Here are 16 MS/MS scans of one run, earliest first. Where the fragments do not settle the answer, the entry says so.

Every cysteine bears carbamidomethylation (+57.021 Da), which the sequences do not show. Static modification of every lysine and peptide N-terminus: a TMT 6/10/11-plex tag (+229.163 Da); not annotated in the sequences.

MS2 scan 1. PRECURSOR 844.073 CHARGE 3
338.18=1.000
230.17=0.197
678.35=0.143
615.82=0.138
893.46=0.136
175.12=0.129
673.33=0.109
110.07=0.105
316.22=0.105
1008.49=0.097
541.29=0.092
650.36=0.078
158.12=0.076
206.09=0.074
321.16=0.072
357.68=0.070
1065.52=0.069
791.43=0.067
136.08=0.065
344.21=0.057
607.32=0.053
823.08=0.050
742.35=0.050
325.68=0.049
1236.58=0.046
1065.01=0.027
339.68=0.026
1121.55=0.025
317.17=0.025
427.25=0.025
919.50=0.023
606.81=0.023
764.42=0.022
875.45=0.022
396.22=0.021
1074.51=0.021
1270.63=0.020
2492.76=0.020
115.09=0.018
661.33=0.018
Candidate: NM(+15.99)NHIQSDN(+0.98)EYKQDYR (40%); alternatively other (60%)
Peak assignments: 110.07 Imm-H; 136.08 Imm-Y; 175.12 y1; 230.17 intact tag; 316.22 a1; 321.16 y2-NH3; 338.18 y2; 344.21 b1; 427.25 b2-CH4SO; 541.29 b3-CH4SO; 606.81 y7-H2O++; 615.82 y7++; 673.33 y8++; 678.35 b4-CH4SO; 742.35 b4; 764.42 internal YKQD; 791.43 b5-CH4SO; 919.50 b6-CH4SO; 1121.55 b8-CH4SO; 1236.58 b9-CH4SO

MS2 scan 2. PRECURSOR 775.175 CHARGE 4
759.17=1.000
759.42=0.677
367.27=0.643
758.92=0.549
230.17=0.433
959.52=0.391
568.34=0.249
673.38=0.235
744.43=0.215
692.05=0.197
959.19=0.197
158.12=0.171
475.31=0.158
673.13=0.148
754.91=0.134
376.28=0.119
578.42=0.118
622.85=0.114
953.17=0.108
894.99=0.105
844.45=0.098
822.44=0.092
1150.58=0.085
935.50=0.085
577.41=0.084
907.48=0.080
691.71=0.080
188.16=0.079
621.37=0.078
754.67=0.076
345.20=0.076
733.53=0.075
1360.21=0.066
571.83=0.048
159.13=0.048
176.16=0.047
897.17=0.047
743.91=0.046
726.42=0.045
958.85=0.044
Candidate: DKEEQRPSNEVTM(+15.99)ETDKK picked at isotope +1 (70%); alternatively DKEEQRP(+15.99)SNEVTMETDKK picked at isotope +1 (10%); alternatively other (20%)
Peak assignments for the first candidate: 230.17 intact tag; 345.20 b1; 367.27 y2++; 376.28 y1; 475.31 y4++; 622.85 b6++; 733.53 y2; 758.92 prec-CH4SO++++; 759.17 prec-CH4SO++++ M+1; 759.42 prec-CH4SO++++ M+2

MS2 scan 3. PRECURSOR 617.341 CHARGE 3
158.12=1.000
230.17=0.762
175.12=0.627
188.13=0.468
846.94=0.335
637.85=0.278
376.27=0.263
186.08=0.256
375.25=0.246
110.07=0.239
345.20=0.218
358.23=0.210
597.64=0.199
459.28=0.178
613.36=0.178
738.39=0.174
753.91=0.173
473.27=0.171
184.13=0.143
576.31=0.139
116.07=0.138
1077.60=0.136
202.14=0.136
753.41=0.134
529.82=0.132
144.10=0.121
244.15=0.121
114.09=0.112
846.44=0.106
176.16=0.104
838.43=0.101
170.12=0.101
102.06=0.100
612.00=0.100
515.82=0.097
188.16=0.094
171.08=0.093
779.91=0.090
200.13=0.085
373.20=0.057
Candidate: N(+0.98)NKELSESNTVR (98%)
Peak assignments: 102.06 Imm-E; 175.12 y1; 230.17 intact tag; 345.20 b1; 473.27 b4++; 529.82 b5++; 576.31 y5; 637.85 b7++; 738.39 b9++; 753.41 y11++; 753.91 y11++ M+1; 779.91 b10-H2O++

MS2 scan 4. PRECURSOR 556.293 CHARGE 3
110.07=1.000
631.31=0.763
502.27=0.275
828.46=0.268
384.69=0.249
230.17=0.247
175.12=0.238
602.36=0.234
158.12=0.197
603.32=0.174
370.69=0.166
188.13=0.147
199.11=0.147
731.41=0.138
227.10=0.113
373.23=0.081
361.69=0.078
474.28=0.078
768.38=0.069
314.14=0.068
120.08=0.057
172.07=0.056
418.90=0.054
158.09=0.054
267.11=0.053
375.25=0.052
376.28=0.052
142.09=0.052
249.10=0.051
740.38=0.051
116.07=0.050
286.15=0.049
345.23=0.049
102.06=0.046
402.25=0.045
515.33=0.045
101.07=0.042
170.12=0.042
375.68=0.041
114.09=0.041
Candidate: E(+14.02)EEHAPESIVQR (85%); alternatively other (15%)
Peak assignments: 101.07 Imm-Q; 102.06 Imm-E; 110.07 Imm-H; 158.09 y1-NH3; 175.12 y1; 199.11 internal PE-CO; 227.10 internal PE; 230.17 intact tag; 249.10 internal EH-H2O; 267.11 internal EH; 286.15 y2-NH3; 314.14 internal PES; 345.23 a1; 373.23 b1; 375.68 b4-H2O++; 384.69 b4++; 402.25 y3; 474.28 a2; 502.27 b2; 515.33 y4; 602.36 y5; 603.32 a3; 631.31 b3; 731.41 y6; 740.38 a4; 768.38 b4; 828.46 y7

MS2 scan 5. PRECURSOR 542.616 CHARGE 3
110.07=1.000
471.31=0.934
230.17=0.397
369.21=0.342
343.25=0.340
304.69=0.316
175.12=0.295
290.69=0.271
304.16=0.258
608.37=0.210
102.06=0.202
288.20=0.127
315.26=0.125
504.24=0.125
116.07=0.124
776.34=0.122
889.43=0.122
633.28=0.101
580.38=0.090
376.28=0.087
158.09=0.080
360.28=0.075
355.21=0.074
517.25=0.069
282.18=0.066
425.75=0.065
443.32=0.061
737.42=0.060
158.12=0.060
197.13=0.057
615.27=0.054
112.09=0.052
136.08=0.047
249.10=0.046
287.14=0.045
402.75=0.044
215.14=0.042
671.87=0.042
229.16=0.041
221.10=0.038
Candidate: IQHELE(+14.02)EAEER (45%); alternatively LQHELE(+14.02)EAEER (45%)
Peak assignments for the first candidate: 102.06 Imm-E; 110.07 Imm-H; 112.09 Imm-R-NH3; 158.09 y1-NH3; 175.12 y1; 230.17 intact tag; 287.14 y2-NH3; 304.16 y2; 304.69 b3++; 315.26 a1; 343.25 b1; 369.21 b4++; 425.75 b5++; 443.32 a2; 471.31 b2; 504.24 y4; 580.38 a3; 608.37 b3; 615.27 y5-H2O; 633.28 y5; 737.42 b4; 776.34 y6; 889.43 y7

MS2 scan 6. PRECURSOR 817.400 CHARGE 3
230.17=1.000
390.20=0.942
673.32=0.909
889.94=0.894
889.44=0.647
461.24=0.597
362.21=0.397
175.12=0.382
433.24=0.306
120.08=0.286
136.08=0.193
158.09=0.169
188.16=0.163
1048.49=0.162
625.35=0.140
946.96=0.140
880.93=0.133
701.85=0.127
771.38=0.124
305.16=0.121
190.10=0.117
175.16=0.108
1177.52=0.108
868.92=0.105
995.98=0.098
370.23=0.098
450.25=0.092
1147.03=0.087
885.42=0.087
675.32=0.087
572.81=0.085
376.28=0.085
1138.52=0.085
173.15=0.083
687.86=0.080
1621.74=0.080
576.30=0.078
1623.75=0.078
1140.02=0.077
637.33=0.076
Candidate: CAPN(+0.98)NKEEYNGYTGAFR (99%)
Peak assignments: 120.08 Imm-F; 136.08 Imm-Y; 158.09 y1-NH3; 175.12 y1; 230.17 intact tag; 305.16 y2-NH3; 362.21 a1; 390.20 b1; 433.24 a2; 450.25 y4; 461.24 b2; 572.81 b6++; 637.33 b7++; 673.32 b4; 701.85 b8++; 771.38 y7; 868.92 b11++; 880.93 y13-NH3++; 885.42 y8; 889.44 y13++; 889.94 y13++ M+1; 946.96 y14++; 1048.49 y9; 1177.52 y10

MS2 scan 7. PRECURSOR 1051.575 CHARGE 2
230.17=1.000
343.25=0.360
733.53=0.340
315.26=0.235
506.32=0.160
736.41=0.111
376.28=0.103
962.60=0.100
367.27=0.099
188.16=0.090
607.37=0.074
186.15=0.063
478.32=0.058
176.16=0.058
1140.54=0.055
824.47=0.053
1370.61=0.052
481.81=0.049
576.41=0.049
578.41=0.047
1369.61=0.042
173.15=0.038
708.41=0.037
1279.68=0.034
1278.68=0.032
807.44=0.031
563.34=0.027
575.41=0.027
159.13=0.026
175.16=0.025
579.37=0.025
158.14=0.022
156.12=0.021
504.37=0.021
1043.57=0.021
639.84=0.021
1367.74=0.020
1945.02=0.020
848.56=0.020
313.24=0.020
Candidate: LYTEAW(+31.99)DNDKK (90%)
Peak assignments: 230.17 intact tag; 315.26 a1; 343.25 b1; 376.28 y1; 478.32 a2; 506.32 b2; 579.37 a3; 607.37 b3; 639.84 y6-NH3++; 708.41 a4; 733.53 y2; 736.41 b4; 848.56 y3; 962.60 y4; 1140.54 b7; 1278.68 y6-NH3; 1279.68 y6-NH3 M+1; 1369.61 b9; 1370.61 b9 M+1

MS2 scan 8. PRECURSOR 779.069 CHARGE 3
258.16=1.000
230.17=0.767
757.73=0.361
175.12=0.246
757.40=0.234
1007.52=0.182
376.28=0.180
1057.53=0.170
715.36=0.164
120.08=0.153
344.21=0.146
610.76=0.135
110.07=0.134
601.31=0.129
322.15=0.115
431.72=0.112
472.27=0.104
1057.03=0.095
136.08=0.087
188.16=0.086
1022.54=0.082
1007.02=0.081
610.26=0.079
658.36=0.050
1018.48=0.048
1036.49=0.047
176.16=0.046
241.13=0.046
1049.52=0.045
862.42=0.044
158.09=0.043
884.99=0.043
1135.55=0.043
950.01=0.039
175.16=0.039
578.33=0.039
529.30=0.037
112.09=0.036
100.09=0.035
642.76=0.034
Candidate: NQENFSSVLYKEN(+0.98)M(+15.99)R picked at isotope +1 (90%)
Peak assignments: 112.09 Imm-R-NH3; 120.08 Imm-F; 136.08 Imm-Y; 158.09 y1-NH3; 175.12 y1; 230.17 intact tag; 258.16 y2-CH4SO; 322.15 y2; 344.21 b1; 472.27 b2; 601.31 b3; 715.36 b4; 757.40 prec-CH4SO+++; 757.73 prec-CH4SO+++ M+1; 862.42 b5; 884.99 b11++; 1007.02 b13++; 1007.52 b13++ M+1; 1018.48 b7-H2O; 1036.49 b7; 1135.55 b8

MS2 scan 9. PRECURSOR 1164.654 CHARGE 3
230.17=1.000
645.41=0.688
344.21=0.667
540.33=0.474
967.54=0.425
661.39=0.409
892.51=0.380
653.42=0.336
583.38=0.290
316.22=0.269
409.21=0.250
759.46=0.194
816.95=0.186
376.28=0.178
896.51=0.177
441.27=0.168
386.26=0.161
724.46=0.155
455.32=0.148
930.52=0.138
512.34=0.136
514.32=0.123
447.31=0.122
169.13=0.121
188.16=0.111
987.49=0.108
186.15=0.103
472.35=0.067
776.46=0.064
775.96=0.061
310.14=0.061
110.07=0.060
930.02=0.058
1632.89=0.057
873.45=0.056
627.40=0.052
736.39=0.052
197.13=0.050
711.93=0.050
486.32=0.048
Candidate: NPVIAQDPKQPPDPPVDVEVHNPTAK picked at isotope +2 (90%)
Peak assignments: 110.07 Imm-H; 169.13 internal PV-CO; 197.13 internal PV; 230.17 intact tag; 310.14 internal PPD; 316.22 a1; 344.21 b1; 376.28 y1; 409.21 internal DPPV; 441.27 b2; 447.31 y2; 455.32 internal PK; 486.32 internal KQ; 512.34 a3; 540.33 b3; 583.38 internal PKQ; 627.40 y4-H2O; 645.41 y4; 653.42 b4; 724.46 b5; 759.46 y5; 892.51 internal PKQPPD; 896.51 y6; 930.02 b13++; 930.52 b13++ M+1; 967.54 b7

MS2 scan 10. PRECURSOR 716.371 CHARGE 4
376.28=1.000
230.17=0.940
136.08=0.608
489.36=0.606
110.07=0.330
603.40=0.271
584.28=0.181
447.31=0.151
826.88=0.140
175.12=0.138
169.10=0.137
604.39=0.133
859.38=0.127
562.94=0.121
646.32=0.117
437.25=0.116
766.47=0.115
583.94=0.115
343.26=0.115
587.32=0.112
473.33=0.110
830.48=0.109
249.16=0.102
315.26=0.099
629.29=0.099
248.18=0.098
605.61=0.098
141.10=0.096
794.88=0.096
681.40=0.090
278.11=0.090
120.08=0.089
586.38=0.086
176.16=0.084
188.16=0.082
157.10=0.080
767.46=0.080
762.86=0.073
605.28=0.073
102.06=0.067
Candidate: IEDM(+15.99)AM(+31.99)MTHLHEPAVLYNLK (15%); alternatively IEDM(+15.99)AMM(+31.99)THLHEPAVLYNLK (15%); alternatively IEDMAM(+31.99)M(+15.99)THLHEPAVLYNLK (5%); alternatively other (65%)
Peak assignments for the first candidate: 102.06 Imm-E; 110.07 Imm-H; 136.08 Imm-Y; 141.10 internal PA-CO; 169.10 internal PA; 230.17 intact tag; 278.11 internal YN; 315.26 a1; 343.26 b1; 376.28 y1; 489.36 y2; 586.38 y3-NH3; 587.32 b3; 603.40 y3; 605.28 b13+++; 766.47 y4

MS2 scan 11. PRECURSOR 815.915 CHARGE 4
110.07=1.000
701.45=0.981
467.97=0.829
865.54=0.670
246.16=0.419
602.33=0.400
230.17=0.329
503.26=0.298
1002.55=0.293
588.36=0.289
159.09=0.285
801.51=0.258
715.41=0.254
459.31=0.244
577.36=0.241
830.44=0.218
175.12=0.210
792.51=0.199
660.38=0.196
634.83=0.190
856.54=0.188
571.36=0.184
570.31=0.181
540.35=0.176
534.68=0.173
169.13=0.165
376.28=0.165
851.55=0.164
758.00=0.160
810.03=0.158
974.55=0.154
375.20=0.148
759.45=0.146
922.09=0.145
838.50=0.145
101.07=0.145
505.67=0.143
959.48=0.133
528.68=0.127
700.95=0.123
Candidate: ESITVGWHEPVSN(+0.98)GGSAVTGYHLEM(+15.99)K (50%); alternatively other (50%)
Peak assignments: 110.07 Imm-H; 159.09 Imm-W; 230.17 intact tag; 376.28 y1; 459.31 y2-CH4SO; 570.31 b8++; 588.36 y3-CH4SO; 634.83 b9++; 660.38 b4; 759.45 b5; 838.50 y5-CH4SO; 974.55 a7; 1002.55 b7

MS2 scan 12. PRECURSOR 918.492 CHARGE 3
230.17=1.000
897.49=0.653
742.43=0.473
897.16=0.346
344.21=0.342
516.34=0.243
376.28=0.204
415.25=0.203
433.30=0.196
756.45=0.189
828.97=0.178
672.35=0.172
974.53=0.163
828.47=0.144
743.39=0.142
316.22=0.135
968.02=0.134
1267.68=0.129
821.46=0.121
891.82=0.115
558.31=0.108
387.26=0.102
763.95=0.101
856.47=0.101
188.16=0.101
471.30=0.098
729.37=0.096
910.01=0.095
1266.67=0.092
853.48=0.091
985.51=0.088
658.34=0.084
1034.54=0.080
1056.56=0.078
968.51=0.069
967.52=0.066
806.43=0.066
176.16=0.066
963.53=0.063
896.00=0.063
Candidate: unidentified

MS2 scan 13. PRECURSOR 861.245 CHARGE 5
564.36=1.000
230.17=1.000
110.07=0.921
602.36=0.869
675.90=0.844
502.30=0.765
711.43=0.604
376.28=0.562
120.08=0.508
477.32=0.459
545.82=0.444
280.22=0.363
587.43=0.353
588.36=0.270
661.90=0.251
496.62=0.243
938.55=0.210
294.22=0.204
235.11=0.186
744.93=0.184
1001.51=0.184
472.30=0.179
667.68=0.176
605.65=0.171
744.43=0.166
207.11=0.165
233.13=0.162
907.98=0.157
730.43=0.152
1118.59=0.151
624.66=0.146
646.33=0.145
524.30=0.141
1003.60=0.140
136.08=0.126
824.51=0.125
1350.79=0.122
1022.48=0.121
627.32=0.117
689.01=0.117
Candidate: KPFGN(+0.98)SLFHM(+15.99)EDGEPYCEKDYINLFSTK picked at isotope +2 (90%)
Peak assignments: 110.07 Imm-H; 120.08 Imm-F; 136.08 Imm-Y; 207.11 internal FS-CO; 230.17 intact tag; 235.11 internal FS; 294.22 b1++; 376.28 y1; 477.32 y2; 496.62 b9+++; 502.30 b5++; 545.82 b6++; 564.36 y3; 587.43 b1; 602.36 b7++; 675.90 b8++; 689.01 b14+++; 711.43 y4; 744.43 b9++; 744.93 b9++ M+1; 824.51 y5; 938.55 y6; 1003.60 b5; 1022.48 internal PYCEKD; 1118.59 y14++; 1350.79 b8

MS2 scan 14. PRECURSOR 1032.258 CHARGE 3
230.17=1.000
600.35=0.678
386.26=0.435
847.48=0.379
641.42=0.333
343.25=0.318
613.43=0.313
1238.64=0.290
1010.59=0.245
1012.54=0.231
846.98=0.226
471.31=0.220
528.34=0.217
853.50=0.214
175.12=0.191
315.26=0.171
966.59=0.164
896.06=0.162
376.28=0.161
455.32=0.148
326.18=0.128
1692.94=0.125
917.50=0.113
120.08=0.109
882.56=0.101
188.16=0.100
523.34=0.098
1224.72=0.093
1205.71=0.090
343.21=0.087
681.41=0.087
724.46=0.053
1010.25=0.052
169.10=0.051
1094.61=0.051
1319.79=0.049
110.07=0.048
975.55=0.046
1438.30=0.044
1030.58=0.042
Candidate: LQGIM(+15.99)ELLGSIPKPEPVTDVSAPAR picked at isotope +2 (99%)
Peak assignments: 169.10 internal AP; 175.12 y1; 230.17 intact tag; 315.26 a1; 326.18 y3-NH3; 343.21 y3; 343.25 b1; 455.32 internal PK; 471.31 b2; 528.34 b3; 600.35 y6; 613.43 a4; 641.42 b4; 681.41 internal PKPE; 724.46 b5-CH4SO; 846.98 y14++; 847.48 y14++ M+1; 853.50 b6-CH4SO; 917.50 b6; 966.59 b7-CH4SO; 975.55 y17++; 1010.25 prec-CH4SO+++; 1010.59 prec-CH4SO+++ M+1; 1012.54 y10; 1030.58 b7; 1238.64 y12; 1692.94 y14

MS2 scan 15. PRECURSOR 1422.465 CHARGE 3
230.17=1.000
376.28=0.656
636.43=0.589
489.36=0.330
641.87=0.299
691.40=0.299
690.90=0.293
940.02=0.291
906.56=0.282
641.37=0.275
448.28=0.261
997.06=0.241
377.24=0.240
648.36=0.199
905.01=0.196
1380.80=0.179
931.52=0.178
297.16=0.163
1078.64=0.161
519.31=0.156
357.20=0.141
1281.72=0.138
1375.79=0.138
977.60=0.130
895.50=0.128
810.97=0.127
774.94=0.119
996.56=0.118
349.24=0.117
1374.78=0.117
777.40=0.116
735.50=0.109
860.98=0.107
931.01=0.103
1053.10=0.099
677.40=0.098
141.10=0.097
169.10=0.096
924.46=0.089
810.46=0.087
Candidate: FAAEEFKVPAATSAIITNDGIGINPAQTAGNVFLK picked at isotope +2 (95%)
Peak assignments: 141.10 internal PA-CO; 169.10 internal PA; 230.17 intact tag; 297.16 internal PAQ; 349.24 a1; 376.28 y1; 377.24 b1; 448.28 b2; 489.36 y2; 519.31 b3; 636.43 y3; 641.37 b7++; 641.87 b7++ M+1; 648.36 b4; 690.90 b8++; 691.40 b8++ M+1; 735.50 y4; 774.94 b10++; 777.40 b5; 810.46 b11++; 810.97 b11++ M+1; 860.98 b12++; 895.50 b13-H2O++; 906.56 y6; 924.46 b6; 931.01 b14-H2O++; 931.52 b14-NH3++; 940.02 b14++; 977.60 y7; 996.56 b15++; 997.06 b15++ M+1; 1053.10 b16++; 1078.64 y8; 1281.72 b7; 1374.78 y11; 1380.80 b8

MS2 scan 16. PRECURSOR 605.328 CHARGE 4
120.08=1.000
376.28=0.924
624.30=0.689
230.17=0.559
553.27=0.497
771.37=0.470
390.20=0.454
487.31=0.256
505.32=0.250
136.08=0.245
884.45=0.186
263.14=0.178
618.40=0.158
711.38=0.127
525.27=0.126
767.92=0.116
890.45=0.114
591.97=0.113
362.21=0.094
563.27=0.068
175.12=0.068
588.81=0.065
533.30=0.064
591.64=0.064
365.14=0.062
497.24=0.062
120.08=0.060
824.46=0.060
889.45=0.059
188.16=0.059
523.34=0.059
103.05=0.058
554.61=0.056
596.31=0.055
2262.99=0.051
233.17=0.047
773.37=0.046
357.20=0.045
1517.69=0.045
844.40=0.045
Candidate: CYAFLLVQEPAQIIEK, carrying a calcium ion in place of two protons (+37.947 Da) at an undetermined site (90%)
Peak assignments: 120.08 Imm-F; 136.08 Imm-Y; 230.17 intact tag; 362.21 a1; 376.28 y1; 390.20 b1; 487.31 y2-H2O; 505.32 y2; 525.27 a2; 553.27 b2; 588.81 y8-H2O++; 596.31 a3; 618.40 y3; 624.30 b3; 711.38 y10++; 767.92 y11++; 771.37 b4; 824.46 y12++; 884.45 b5

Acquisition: The sample under study is from Mus musculus. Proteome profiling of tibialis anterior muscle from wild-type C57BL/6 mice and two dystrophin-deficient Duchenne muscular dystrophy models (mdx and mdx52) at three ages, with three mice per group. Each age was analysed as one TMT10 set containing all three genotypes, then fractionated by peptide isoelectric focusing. The sample: strain: C57BL/6 background; material: tibialis anterior muscle; health: mixed: healthy and Duchenne muscular dystrophy models; time: 80 weeks of age; multiplexed genotypes: wild type, mdx, mdx52 (3 mice each); fraction: IEF fraction 59. The peptides come from proteins digested with trypsin. For these measurements the instrument was Q Exactive and fragmentation was done by HCD.